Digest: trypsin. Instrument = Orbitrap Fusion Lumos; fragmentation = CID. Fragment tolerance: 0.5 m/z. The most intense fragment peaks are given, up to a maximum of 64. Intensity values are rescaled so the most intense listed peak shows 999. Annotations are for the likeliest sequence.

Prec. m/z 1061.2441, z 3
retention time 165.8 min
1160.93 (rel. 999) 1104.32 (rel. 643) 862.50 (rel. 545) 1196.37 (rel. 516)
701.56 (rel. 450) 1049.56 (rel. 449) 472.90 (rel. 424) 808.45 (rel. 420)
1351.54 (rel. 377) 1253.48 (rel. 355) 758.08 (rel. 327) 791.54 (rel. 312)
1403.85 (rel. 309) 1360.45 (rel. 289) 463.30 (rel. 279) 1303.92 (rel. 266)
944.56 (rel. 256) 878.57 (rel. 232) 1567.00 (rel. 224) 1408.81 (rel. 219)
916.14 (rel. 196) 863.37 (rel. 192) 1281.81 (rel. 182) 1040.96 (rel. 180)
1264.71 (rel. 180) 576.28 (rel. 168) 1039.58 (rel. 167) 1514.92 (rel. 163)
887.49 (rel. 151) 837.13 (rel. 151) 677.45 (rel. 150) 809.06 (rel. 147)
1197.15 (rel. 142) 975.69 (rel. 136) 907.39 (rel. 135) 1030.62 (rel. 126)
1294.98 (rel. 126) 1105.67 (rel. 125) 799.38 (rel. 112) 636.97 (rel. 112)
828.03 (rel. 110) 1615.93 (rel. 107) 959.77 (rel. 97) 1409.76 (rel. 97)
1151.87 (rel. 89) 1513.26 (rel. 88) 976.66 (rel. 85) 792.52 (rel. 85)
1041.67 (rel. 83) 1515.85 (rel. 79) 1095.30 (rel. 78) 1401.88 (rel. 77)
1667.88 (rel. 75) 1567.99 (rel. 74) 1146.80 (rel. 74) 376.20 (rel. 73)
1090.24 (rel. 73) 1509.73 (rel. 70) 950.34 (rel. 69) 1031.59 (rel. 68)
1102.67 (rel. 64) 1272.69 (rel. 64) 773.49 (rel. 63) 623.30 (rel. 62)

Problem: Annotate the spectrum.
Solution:
376.20,y1
463.30,y2
576.28,y3
677.45,y4
791.54,y5
862.50,y6
975.69,y7
1264.71,y9
1351.54,y10
1408.81,y11
1509.73,y12
1567.00,y13
1667.88,y14
1040.96,y18++
944.56,b4
472.90,b4++
1102.67,b6
1272.69,b8
636.97,b8++
1401.88,b9
701.56,b9++
1514.92,b10
758.08,b10++
1615.93,b11
808.45,b11++
837.13,b12++
887.49,b13++
916.14,b14++
959.77,b15++
1039.58,b16++
1104.32,b17++
1160.93,b18++
1196.37,b19++
1253.48,b20++
1303.92,b21++
1360.45,b22++
1403.85,b23++
773.49,y5-H2O
828.03,b12-H2O++
878.57,b13-H2O++
1030.62,b16-H2O++
1095.30,b17-H2O++
1151.87,b18-H2O++
792.52,y5 isotope
863.37,y6 isotope
976.66,y7 isotope
1409.76,y11 isotope
1515.85,b10 isotope
1567.99,y13 isotope

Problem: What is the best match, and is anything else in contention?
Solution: [TMT6plex]-IK[TMT6plex]EDGTGIELTGTGSC[Carbamidomethyl]EIANTLSK[TMT6plex] (prob. 99%)

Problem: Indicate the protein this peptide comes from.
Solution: Alpha-1-macroglobulin (A1m, Q63041), residues 325 to 348; number of other genes with the same peptide: 1.

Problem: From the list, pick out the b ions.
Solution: b4, b6, b8, b9, b10, b11, b12, b13, b14, b15, b16, b17, b18, b19, b20, b21, b22 and b23.